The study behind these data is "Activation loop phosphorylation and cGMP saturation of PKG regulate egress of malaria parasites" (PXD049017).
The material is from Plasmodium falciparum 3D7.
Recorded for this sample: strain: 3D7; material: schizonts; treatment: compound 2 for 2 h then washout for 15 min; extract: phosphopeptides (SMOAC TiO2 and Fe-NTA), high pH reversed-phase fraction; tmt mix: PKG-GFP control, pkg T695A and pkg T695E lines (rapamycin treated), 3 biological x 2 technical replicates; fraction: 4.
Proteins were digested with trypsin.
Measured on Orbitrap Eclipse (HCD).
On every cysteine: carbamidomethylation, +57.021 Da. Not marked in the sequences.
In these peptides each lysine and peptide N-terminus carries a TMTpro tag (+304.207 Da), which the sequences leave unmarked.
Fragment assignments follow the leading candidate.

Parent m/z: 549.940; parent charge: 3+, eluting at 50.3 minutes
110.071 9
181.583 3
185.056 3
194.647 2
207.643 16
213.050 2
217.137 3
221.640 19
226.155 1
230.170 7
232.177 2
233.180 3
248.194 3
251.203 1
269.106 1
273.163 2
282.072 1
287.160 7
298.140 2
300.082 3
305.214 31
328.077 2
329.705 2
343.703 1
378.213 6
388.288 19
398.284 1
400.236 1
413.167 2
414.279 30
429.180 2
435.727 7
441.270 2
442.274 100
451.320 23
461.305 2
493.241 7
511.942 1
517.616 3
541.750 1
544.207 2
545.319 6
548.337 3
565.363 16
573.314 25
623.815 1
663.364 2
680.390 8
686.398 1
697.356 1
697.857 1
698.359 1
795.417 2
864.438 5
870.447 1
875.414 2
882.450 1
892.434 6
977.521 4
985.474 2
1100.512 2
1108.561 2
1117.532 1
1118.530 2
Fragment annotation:
y1 451.320
y2 565.363
y3 680.390
y4 795.417
b1 442.274
b1 2+ 221.640
b2 573.314
b2 2+ 287.160
b3 686.398
b3 2+ 343.703
y2-NH3 548.337
y3-NH3 663.364
y5-H3PO4 864.438
y6-H3PO4 977.521
y7-H3PO4 1108.561
b4-H3PO4 2+ 378.213
b5-H3PO4 870.447
b5-H3PO4 2+ 435.727
b6-H3PO4 985.474
b6-H3PO4 2+ 493.241
a1 414.279
a2 545.319
H immonium 110.071
whole tag 305.214
Proposed peptides:
1. HMLS(ph)DDNK: confident
PTMs: phosphorylation on S4; Elemental formula: C54[13C]14H113N14[15N]4O24PS; Calculated mass: 1646.7985 Da; Share of listed intensity explained: 73%; Backbone bonds with an ion: 7 of 7; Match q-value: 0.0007; Stretches of unproven order: none